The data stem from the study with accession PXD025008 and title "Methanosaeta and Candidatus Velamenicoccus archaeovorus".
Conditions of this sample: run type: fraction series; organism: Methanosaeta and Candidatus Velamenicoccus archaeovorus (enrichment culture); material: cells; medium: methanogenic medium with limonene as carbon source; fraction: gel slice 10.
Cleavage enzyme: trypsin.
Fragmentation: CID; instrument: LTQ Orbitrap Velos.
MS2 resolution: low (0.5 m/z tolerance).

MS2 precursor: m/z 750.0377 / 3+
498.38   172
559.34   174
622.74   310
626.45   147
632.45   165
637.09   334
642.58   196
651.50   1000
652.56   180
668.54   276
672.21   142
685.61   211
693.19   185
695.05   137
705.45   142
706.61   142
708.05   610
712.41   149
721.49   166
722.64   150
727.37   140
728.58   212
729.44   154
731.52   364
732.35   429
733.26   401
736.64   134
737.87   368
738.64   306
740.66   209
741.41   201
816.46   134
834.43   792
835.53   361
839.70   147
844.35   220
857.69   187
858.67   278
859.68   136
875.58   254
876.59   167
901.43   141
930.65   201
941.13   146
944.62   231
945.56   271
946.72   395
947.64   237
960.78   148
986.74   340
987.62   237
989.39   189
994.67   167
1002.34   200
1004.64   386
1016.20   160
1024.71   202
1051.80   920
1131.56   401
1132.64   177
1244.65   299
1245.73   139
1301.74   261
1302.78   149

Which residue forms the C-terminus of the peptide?
K, lysine.

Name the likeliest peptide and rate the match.
AFFLLSHADEIGLSDDQLEK (probable, 90%)

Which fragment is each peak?
632.45 = y5 | 834.43 = y7 | 1004.64 = y9 | 559.34 = y10^2 | 816.46 = b7 | 1131.56 = b10 | 1244.65 = b11 | 622.74 = b11^2 | 1301.74 = b12 | 651.50 = b12^2 | 708.05 = b13^2 | 930.65 = b17^2 | 1051.80 = b19^2 | 642.58 = b12-18^2 | 835.53 = y7 M+1 | 1132.64 = b10 M+1 | 1245.73 = b11 M+1 | 1302.78 = b12 M+1

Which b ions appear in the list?
b7, b10, b11, b12, b13, b17 and b19.